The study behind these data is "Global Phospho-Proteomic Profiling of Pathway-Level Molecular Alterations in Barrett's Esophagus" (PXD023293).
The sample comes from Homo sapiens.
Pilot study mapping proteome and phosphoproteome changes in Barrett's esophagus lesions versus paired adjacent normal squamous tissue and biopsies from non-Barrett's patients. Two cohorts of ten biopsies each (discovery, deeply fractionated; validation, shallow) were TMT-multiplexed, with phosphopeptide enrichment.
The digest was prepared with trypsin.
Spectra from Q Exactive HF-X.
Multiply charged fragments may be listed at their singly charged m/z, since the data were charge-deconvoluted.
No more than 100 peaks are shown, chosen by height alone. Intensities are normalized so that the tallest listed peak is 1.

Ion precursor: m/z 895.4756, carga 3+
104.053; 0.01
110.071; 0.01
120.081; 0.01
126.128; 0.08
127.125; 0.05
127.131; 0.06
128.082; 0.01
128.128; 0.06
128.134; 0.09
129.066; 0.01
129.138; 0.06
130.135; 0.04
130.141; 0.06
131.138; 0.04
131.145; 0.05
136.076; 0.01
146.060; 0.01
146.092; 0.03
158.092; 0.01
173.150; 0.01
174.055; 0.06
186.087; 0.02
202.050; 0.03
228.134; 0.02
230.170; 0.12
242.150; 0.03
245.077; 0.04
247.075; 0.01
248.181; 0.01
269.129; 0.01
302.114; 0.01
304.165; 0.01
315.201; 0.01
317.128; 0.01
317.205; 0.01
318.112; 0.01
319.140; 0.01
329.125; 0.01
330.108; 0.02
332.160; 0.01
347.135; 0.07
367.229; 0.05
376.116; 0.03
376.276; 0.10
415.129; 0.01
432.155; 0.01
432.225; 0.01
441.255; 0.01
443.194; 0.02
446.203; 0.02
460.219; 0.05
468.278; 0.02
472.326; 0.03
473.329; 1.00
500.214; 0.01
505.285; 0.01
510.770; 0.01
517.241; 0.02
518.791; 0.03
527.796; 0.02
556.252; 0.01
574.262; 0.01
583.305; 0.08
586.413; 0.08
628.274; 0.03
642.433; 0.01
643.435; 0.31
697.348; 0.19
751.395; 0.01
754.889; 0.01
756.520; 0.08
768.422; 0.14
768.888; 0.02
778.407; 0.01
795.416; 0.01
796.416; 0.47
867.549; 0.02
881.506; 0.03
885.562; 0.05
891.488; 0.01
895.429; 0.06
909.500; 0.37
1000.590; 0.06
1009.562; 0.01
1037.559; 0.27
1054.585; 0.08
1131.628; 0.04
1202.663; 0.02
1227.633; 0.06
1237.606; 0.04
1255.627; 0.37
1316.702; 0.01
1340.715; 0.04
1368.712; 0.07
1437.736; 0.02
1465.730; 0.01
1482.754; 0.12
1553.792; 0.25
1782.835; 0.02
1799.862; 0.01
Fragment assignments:
mz,ion
376.276,y1 +K(tmt)
473.329,y2 +P
586.413,y3 +L
643.435,y4 +G
756.520,y5 +I
885.562,y6 +E
1000.590,y7 +D
1131.628,y8 +M
1202.663,y9 +A
1316.702,y10 +N
367.229,b1 +(tmt)-H
468.278,b2 +T
583.305,b3 +D
697.348,b4 +N
796.416,b5 +V
909.500,b6 +I
1037.559,b7 +Q
1255.627,b8 +W(diox)
1368.712,b9 +L
1482.754,b10 +N
1553.792,b11 +A
1799.862,b13 +MD
867.549,y6-H2O
778.407,b5-H2O
891.488,b6-H2O
510.770,b7-NH3^2
1237.606,b8-H2O
1465.730,b10-NH3
768.888,b11-NH3^2
1782.835,b13-NH3
768.422,a5
881.506,a6
1009.562,a7
1227.633,a8
1340.715,a9
158.092,NA-CO internal
186.087,NA internal
228.134,LN internal
242.150,IQ internal
245.077,DE internal
247.075,MD internal
304.165,W(diox)L-CO internal
317.128,NAM internal
318.112,AMD internal
319.140,QW(diox)-CO internal
332.160,W(diox)L internal
347.135,QW(diox) internal
376.116,MDE internal
432.155,NAMD internal
446.203,W(diox)LN internal
460.219,IQW(diox) internal
517.241,W(diox)LNA internal
574.262,QW(diox)LN internal
104.053,imm. M
110.071,imm. H
230.170,tag ion
126.128,tag reporter
127.125,tag reporter
127.131,tag reporter
128.128,tag reporter
128.134,tag reporter
129.138,tag reporter
130.135,tag reporter
130.141,tag reporter
131.138,tag reporter
131.145,tag reporter
Call: (tmt)-HTDNVIQW(diox)LNAMDEIGLPK(tmt) [90%]
PTMs: a TMT 6/10/11-plex tag on the N-terminus, dioxidation on W8 and a TMT 6/10/11-plex tag on K19; Share of listed intensity explained: 89%; Protein match: Ras GTPase-activating-like protein IQGAP1 (IQGAP1, P46940); Residues: 112-130; Order taken from the database: none